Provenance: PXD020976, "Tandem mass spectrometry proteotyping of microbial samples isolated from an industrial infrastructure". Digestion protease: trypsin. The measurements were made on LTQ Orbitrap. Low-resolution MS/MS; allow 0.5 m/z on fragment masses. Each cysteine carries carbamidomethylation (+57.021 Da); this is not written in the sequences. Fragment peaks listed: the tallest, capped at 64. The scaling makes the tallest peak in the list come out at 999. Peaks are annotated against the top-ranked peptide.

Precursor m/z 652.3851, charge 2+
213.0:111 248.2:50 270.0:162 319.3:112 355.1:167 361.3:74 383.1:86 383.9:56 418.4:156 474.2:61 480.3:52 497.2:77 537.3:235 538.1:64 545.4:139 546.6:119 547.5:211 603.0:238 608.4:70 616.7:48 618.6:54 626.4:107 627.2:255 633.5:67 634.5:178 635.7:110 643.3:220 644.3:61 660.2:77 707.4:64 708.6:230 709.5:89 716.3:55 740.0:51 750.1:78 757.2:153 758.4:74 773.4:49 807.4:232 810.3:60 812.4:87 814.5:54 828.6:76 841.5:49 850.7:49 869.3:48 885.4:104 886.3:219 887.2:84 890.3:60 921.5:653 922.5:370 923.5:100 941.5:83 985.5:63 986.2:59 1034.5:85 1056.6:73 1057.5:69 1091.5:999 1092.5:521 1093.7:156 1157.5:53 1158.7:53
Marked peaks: 248.2 is y2; 319.3 is y3; 418.4 is y4; 547.5 is y5; 660.2 is y6; 807.4 is y7; 921.5 is y8; 1034.5 is y9; 1091.5 is y10; 603.0 is y11^2+; 213.0 is b2; 270.0 is b3; 383.1 is b4; 497.2 is b5; 757.2 is b7; 886.3 is b8; 985.5 is b9; 1056.6 is b10; 1157.5 is b11; 480.3 is b5-17; 626.4 is b6-18; 627.2 is b6-17; 355.1 is a4; 758.4 is b7 13C; 887.2 is b8 13C; 922.5 is y8 13C; 1092.5 is y10 13C
Best match: VLGINFIEVATK 0.99
Modified residues: none
Calculated mass: 1302.7547 Da
Backbone bonds with an ion: 11 of 11
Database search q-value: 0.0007
Source protein: Carbamoyl phosphate synthase arginine-specific large chain, mitochondrial (LEL_02928, A0A162K8U6)
Protein positions: 937-948